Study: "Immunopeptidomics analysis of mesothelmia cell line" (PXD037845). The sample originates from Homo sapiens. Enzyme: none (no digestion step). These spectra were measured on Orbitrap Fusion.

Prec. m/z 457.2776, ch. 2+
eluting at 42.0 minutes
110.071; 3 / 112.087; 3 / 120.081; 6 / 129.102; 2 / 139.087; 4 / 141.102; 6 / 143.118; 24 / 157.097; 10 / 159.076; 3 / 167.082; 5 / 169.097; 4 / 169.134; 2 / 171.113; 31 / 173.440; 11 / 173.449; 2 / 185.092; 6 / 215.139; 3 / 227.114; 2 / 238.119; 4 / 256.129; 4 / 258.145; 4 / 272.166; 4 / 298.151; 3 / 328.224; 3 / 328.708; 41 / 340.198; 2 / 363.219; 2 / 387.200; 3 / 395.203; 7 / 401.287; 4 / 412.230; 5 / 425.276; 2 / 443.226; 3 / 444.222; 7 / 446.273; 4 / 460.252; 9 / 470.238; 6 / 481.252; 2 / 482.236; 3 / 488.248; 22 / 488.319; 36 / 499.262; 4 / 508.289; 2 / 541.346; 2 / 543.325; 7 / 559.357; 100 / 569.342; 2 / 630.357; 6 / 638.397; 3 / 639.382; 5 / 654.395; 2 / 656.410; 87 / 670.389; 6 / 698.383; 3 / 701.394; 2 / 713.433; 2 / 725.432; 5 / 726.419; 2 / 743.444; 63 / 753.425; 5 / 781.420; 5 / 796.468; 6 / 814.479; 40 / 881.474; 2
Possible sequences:
* VASPASRLL | 0.99
PTMs: none | Chemical formula: C40H72N12O12 | Precursor mass error: +1.5 ppm | Backbone bonds with an ion: 6 of 8 | Organism: Homo sapiens | Precursor neutral mass: 912.541 Da | Order not fixed by the main ion series: R7-L9
Interpreted peaks: 112.087 imm R-NH3, 141.102 int PA-CO, 143.118 a(2), 157.097 int SP-CO, 159.076 int AS, 167.082 int SP-H2O, 169.097 int PA, 171.113 b(2), 185.092 int SP, 238.119 int ASP-H2O, 256.129 int ASP, 258.145 b(3), 328.708 y(6)(2+), 363.219 y(7)-H2O(2+), 401.287 y(3), 412.230 int PASR, 488.319 y(4), 541.346 y(5)-H2O, 559.357 y(5), 638.397 y(6)-H2O, 639.382 y(6)-NH3, 656.410 y(6), 725.432 y(7)-H2O, 726.419 y(7)-NH3, 743.444 y(7), 796.468 y(8)-H2O, 814.479 y(8)